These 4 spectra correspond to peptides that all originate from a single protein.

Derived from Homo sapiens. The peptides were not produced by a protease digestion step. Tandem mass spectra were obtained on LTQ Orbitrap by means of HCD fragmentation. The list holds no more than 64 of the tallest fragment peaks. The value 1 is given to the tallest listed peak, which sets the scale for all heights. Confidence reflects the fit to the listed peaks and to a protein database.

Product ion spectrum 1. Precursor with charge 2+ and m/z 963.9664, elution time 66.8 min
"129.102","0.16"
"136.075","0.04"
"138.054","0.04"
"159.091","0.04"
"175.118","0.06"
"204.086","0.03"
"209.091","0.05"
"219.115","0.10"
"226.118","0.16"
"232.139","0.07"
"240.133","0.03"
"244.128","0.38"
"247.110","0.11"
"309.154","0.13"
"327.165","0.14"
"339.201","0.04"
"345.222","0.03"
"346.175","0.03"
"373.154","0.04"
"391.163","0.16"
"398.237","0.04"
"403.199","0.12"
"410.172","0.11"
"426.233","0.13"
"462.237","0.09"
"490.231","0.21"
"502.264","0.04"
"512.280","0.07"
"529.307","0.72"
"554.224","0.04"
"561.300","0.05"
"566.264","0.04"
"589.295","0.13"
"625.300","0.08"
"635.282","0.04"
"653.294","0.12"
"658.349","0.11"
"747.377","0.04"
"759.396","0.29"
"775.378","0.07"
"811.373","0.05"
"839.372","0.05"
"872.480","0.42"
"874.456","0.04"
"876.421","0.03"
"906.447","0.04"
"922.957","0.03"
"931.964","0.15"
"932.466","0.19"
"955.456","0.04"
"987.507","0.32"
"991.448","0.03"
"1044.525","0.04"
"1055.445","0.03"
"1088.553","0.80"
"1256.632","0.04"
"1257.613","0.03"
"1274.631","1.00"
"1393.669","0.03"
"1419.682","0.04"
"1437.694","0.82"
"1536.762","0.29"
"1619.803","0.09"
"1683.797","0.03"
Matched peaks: [(1274.631, "y11"), (1437.694, "y12"), (1088.553, "y10"), (529.307, "y5"), (872.480, "y8"), (244.128, "b2"), (987.507, "y9"), (1536.762, "y13"), (759.396, "y7"), (490.231, "b4"), (932.466, "parent-CH4SO++ iso1"), (391.163, "b3"), (226.118, "b2-H2O"), (931.964, "parent-CH4SO++"), (327.165, "b3-CH4SO"), (589.295, "b5-CH4SO"), (426.233, "b4-CH4SO"), (653.294, "b5"), (247.110, "internal M[Oxidation]V"), (658.349, "y6"), (410.172, "internal M[Oxidation]VY"), (219.115, "internal M[Oxidation]V-CO"), (462.237, "a4"), (1619.803, "y14-CH4SO"), (625.300, "a5"), (232.139, "y2"), (512.280, "y5-NH3"), (775.378, "b6-CH4SO"), (175.118, "y1"), (839.372, "b6"), (811.373, "a6"), (373.154, "b3-H2O"), (159.091, "W immonium"), (136.075, "Y immonium"), (955.456, "parent-NH3++"), (906.447, "y15++"), (1256.632, "y11-H2O"), (1419.682, "y12-H2O"), (991.448, "b8-CH4SO"), (876.421, "b7-CH4SO"), (1683.797, "y14"), (1257.613, "y11-NH3"), (1055.445, "b8"), (345.222, "y3")]
Candidate sequences:
- DKM[Oxidation]VYWTDITEPSIGR, 0.99

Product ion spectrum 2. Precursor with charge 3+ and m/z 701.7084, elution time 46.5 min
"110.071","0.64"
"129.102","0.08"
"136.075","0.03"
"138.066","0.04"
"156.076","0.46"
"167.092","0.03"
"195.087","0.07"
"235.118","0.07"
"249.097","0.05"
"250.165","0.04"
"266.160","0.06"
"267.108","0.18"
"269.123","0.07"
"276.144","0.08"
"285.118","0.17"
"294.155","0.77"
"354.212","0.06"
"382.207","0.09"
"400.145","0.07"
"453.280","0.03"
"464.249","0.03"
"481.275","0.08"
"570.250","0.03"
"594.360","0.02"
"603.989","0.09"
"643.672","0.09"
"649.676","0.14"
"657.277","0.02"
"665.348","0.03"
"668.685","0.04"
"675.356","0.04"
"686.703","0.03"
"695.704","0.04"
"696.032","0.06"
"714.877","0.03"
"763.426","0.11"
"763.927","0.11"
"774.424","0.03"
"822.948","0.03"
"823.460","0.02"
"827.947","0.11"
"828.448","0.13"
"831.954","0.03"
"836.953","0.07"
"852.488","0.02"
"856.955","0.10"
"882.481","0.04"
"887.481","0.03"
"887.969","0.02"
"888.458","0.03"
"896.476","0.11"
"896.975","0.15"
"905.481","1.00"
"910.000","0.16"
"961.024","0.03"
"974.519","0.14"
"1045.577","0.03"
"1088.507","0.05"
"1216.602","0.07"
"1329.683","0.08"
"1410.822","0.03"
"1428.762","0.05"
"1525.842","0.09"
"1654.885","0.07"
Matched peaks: [(905.481, "y16++"), (294.155, "b3"), (110.071, "H immonium"), (156.076, "y1"), (267.108, "y2-H2O"), (285.118, "y2"), (910.000, "b17++"), (896.975, "y16-NH3++"), (649.676, "y17+++"), (974.519, "b18++"), (828.448, "y14++"), (896.476, "y16-H2O++"), (856.955, "y15++"), (603.989, "y16+++"), (382.207, "internal PGNL"), (1329.683, "y11"), (276.144, "b3-H2O"), (481.275, "internal PGNLV"), (129.102, "a2"), (1216.602, "y10"), (400.145, "y3"), (195.087, "internal GH"), (269.123, "internal PGN"), (235.118, "internal HP"), (266.160, "a3"), (696.032, "parent-NH3+++"), (1088.507, "y9"), (1428.762, "y12"), (668.685, "y18+++"), (138.066, "y1-H2O"), (675.356, "b7"), (695.704, "parent-H2O+++"), (570.250, "y5"), (665.348, "y11++"), (714.877, "y12++"), (167.092, "internal GH-CO"), (774.424, "b8"), (594.360, "internal PGNLVI"), (852.488, "b16++"), (657.277, "y6")]
Candidate sequences:
- VGHPGNLVIKQRFSGIDEH, 0.99

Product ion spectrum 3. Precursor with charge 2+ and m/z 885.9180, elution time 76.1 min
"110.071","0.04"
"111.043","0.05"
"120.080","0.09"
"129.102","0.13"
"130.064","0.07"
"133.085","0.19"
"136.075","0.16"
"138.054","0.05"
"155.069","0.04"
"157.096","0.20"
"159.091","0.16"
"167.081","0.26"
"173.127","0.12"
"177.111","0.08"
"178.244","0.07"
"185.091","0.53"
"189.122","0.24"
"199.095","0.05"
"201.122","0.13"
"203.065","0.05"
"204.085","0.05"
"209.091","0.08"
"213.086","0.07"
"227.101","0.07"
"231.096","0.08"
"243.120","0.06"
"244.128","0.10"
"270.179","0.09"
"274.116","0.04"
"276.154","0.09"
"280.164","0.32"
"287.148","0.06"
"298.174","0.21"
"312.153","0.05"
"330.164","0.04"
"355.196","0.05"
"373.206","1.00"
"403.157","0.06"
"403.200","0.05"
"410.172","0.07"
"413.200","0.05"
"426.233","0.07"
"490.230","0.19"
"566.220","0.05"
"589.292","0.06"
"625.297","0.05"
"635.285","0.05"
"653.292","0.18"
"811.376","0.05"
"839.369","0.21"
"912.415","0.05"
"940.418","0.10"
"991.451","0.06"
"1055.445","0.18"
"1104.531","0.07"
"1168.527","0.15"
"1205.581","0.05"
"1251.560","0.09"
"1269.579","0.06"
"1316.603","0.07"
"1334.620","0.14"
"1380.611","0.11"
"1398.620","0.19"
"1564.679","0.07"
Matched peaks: [(373.206, "y4"), (185.091, "internal PS"), (280.164, "internal PSI-H2O"), (167.081, "internal PS-H2O"), (189.122, "y2"), (298.174, "internal PSI"), (839.369, "b6"), (157.096, "internal PS-CO"), (490.230, "b4"), (1398.620, "b11"), (653.292, "b5"), (1055.445, "b8"), (136.075, "Y immonium"), (159.091, "W immonium"), (1168.527, "b9"), (1334.620, "b11-CH4SO"), (201.122, "internal SI"), (173.127, "internal SI-CO"), (1380.611, "b11-H2O"), (244.128, "b2"), (940.418, "b7"), (1251.560, "b10-H2O"), (276.154, "y3"), (231.096, "internal TE"), (426.233, "b4-CH4SO"), (227.101, "b2-NH3"), (410.172, "internal M[Oxidation]VY"), (1104.531, "b9-CH4SO"), (213.086, "internal TE-H2O"), (1564.679, "b13-H2O"), (991.451, "b8-CH4SO"), (589.292, "b5-CH4SO"), (1269.579, "b10"), (403.157, "internal WTD"), (625.297, "a5"), (312.153, "internal TDI-H2O"), (635.285, "b10++"), (355.196, "y4-H2O"), (811.376, "a6"), (1205.581, "b10-CH4SO"), (566.220, "internal YWTD"), (330.164, "internal TDI")]
Candidate sequences:
- DKM[Oxidation]VYWTDITEPSIG, 0.99

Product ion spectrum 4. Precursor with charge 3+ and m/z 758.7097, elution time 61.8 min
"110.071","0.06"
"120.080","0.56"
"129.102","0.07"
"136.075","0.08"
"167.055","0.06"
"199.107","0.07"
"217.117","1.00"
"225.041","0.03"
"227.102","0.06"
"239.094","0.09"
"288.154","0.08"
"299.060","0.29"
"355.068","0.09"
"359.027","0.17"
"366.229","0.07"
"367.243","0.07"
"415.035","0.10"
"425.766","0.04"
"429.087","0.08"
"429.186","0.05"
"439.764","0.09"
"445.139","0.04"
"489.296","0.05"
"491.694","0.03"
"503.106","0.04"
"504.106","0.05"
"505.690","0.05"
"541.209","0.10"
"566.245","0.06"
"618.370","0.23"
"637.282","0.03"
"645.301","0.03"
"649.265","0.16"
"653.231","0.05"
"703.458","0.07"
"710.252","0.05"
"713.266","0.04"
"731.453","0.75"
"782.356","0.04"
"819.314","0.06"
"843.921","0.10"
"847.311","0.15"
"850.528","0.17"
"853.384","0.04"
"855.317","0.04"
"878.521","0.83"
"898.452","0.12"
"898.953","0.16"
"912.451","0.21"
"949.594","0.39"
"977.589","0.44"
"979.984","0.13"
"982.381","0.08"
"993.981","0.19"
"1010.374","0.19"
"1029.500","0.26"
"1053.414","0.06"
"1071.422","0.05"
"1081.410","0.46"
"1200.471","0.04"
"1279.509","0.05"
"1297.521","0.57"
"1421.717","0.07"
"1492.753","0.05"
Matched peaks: [(217.117, "y2"), (878.521, "b8"), (731.453, "b7"), (1297.521, "y12"), (120.080, "F immonium"), (977.589, "b9"), (949.594, "a9"), (1029.500, "b19++"), (618.370, "b6"), (912.451, "b17++"), (993.981, "b18++"), (850.528, "a8"), (649.265, "y12++"), (843.921, "b16++"), (439.764, "b8++"), (136.075, "Y immonium"), (288.154, "y3"), (703.458, "a7"), (367.243, "b3"), (1421.717, "b13"), (366.229, "b7++"), (199.107, "y2-H2O"), (227.102, "internal PE"), (110.071, "H immonium"), (1053.414, "y10-H2O"), (1492.753, "b14"), (429.186, "internal GHYA"), (1071.422, "y10"), (489.296, "b9++"), (1279.509, "y12-H2O"), (653.231, "internal PECDAH"), (1200.471, "y11"), (853.384, "y8"), (445.139, "internal PECD"), (782.356, "y7"), (645.301, "y6")]
Candidate sequences:
- RPIPPGLFVPECDAHGHYAPT, 0.99

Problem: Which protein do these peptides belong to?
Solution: Nidogen-1 (NID1, P14543).

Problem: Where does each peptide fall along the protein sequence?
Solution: VGHPGNLVIKQRFSGIDEH (525-543), RPIPPGLFVPECDAHGHYAPT (867-887), DKMVYWTDITEPSIG (989-1003), DKMVYWTDITEPSIGR (989-1004).

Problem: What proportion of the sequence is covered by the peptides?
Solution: 56 of the 1247 residues, or 4%.